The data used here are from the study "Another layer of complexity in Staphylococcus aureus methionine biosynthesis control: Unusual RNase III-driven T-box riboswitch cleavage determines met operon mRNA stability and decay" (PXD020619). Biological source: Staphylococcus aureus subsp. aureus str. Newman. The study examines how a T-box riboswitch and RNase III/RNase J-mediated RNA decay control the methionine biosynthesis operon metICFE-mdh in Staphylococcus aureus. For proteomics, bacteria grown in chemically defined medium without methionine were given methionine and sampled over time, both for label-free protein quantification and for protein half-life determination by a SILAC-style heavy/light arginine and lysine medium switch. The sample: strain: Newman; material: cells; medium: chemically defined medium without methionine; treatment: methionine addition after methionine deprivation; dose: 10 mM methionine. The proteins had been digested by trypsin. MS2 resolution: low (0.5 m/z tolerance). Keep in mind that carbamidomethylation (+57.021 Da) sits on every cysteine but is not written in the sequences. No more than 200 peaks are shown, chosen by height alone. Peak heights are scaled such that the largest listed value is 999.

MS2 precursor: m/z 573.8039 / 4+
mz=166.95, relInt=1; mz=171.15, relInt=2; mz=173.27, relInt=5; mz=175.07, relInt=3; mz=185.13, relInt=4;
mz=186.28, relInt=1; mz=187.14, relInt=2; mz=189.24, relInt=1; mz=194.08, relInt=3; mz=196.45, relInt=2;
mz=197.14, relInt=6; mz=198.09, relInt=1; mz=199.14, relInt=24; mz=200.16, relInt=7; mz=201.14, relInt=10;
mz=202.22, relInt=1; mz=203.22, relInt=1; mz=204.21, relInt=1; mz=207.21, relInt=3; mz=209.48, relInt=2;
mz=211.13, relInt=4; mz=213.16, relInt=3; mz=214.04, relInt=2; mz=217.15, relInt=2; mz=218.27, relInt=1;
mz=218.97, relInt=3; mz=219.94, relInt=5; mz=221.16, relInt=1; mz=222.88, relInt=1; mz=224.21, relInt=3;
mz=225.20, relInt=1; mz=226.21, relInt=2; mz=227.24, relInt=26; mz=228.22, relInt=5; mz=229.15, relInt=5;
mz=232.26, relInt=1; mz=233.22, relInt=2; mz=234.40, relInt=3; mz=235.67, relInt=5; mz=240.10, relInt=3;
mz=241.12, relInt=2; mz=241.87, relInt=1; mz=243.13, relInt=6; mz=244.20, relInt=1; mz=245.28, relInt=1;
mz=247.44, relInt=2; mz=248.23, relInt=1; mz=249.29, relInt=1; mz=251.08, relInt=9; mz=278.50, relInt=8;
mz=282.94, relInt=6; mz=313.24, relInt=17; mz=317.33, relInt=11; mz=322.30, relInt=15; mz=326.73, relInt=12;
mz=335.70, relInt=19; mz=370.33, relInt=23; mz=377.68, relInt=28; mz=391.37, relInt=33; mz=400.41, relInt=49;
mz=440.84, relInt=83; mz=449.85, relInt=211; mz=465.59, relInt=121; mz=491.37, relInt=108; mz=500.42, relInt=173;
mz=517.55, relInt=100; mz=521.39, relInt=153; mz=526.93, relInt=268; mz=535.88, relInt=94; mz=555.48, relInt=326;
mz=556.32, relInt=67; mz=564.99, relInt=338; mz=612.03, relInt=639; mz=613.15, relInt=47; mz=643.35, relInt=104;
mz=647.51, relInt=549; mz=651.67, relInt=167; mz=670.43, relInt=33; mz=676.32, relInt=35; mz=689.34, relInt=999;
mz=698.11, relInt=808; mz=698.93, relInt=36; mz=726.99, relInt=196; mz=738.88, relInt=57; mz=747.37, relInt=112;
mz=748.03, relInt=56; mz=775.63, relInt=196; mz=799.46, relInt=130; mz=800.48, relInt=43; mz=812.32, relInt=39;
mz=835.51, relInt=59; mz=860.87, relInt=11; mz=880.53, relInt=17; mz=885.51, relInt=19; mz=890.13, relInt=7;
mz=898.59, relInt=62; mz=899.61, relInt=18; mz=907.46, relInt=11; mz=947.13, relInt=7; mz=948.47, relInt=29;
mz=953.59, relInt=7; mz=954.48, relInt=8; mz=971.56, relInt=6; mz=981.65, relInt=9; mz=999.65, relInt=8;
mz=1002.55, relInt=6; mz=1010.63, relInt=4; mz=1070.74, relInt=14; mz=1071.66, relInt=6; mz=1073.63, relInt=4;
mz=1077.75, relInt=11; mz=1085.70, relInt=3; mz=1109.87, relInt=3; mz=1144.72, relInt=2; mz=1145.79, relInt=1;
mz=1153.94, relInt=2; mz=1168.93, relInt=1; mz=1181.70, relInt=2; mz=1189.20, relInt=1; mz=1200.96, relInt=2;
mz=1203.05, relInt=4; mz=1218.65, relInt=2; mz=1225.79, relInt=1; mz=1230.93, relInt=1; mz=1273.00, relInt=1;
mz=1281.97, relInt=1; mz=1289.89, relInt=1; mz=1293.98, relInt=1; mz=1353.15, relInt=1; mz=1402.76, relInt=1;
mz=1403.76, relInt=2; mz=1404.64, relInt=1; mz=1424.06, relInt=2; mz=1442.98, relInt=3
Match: ERLSPSEVTAIADALGQLRHE [probable, 90%]
Formula: C97H162N30O34 | Mass error: -0.2 ppm | Share of listed intensity explained: 70% | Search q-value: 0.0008 | Protein match: Uncharacterized protein (NWMN_1818, A0A0H3KDS2) | Protein's organism: Staphylococcus aureus
Fragment annotation:
689.34 y13-H2O^2 or y13-NH3^2
698.11 y13^2
612.03 y11^2
647.51 y12^2
555.48 y10^2
526.93 b10-H2O^2
449.85 b8^2
500.42 b9^2
799.46 b7
465.59 y13^3
747.37 y14^2
491.37 b9-H2O^2
535.88 b10^2
898.59 b8
835.51 y7-NH3
400.41 b7^2
800.48 b7 iso1
812.32 y15^2
676.32 b13-H2O^2
670.43 b6
370.33 y6^2
899.61 b8 iso1